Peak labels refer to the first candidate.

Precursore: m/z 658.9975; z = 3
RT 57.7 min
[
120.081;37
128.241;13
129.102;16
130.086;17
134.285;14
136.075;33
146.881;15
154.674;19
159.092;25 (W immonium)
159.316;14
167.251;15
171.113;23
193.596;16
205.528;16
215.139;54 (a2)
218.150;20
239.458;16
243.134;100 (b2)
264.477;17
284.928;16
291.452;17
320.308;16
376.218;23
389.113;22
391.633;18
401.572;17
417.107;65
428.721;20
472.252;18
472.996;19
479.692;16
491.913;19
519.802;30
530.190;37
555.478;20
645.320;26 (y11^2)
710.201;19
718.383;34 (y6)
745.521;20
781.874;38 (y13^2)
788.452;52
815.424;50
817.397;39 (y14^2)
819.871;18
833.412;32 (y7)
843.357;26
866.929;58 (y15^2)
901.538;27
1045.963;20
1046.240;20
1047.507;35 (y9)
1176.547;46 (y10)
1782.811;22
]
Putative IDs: {"LEVASWLEDVDGKQETR": "firm, 99%"}
Formula: C85H135N23O31 | Calculated monoisotopic mass: 1973.9694 Da | Precursor mass error: +0.6 ppm | Intensity explained: 34% | Backbone bonds with an ion: 8 of 16 | Protein: Putative lipoprotein AcfD homolog (yghJ, P0CK95) | Protein positions: 818-834 | Precursor neutral mass: 1973.971 Da

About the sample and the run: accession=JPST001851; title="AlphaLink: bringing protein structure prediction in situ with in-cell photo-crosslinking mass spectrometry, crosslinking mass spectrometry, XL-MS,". The material is from Escherichia coli. Sample details: run type: fraction series; strain: K12; material: cells; treatment: photo-leucine labelling and in-cell UV crosslinking; dose: 0.75 mM photo-leucine; time: 22 h growth; medium: M9 minimal medium with 0.2% glucose; extract: membrane fraction, crosslinked peptides enriched by SCX and SEC; fraction: SCX20_SEC10. enzyme=trypsin. The experiment used Orbitrap Fusion Lumos as its mass spectrometer.